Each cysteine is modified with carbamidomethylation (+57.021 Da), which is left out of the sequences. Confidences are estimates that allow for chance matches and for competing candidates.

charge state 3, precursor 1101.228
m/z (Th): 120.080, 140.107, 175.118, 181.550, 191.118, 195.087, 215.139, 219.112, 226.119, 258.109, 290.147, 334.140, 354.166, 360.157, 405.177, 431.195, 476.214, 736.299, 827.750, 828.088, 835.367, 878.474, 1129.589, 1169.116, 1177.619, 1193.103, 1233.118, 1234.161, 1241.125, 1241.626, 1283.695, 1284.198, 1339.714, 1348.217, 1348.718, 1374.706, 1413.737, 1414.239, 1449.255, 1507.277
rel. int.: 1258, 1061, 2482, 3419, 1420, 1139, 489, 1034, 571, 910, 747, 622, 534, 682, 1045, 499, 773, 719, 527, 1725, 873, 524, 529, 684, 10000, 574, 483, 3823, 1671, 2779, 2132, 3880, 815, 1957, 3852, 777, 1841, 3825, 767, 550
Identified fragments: 175.12: y1 | 878.47: y16^2 | 1177.62: y22^2 | 1234.16: y23^2 | 1283.70: y24^2 | 1348.22: y25^2 | 1413.74: y26^2 | 1449.26: y27^2 | 219.11: b2 | 290.15: b3 | 405.18: b4 | 476.21: b5 | 736.30: b7 | 835.37: b8 | 1169.12: y22-NH3^2 | 1339.71: y25-NH3^2 | 191.12: a2 | 215.14: internal TL | 258.11: internal ADA | 334.14: internal FAD | 360.16: internal MEV | 431.20: internal AMEV | 120.08: immonium F | 1284.20: y24^2 13C | 1348.72: y25^2 13C | 1414.24: y26^2 13C
Peptide call: AFADAMEVIPSTLAENAGLNPISTVTELRN[Deamidated]R
Confidence in the match: toss-up
Also possible: AFADAMEVIPSTLAEN[Deamidated]AGLNPISTVTELRNR - long shot; AFADAMEVIPSTLAENAGLN[Deamidated]PISTVTELRNR - long shot
Positional isomers that this scan does not fully resolve.
Source protein: T-complex protein 1 subunit delta (CCT4, P50991)
Residues: 453-483

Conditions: Organisms in this study: Escherichia coli and Homo sapiens. Recorded for this sample: strain: A549; material: cells; treatment: no fixation; dose: 1 mM labeling reagent; time: 30 min labeling; medium: Ham's F-12K with 10% FBS. Proteins were digested with trypsin. Fragmentation: HCD; instrument: Orbitrap Eclipse.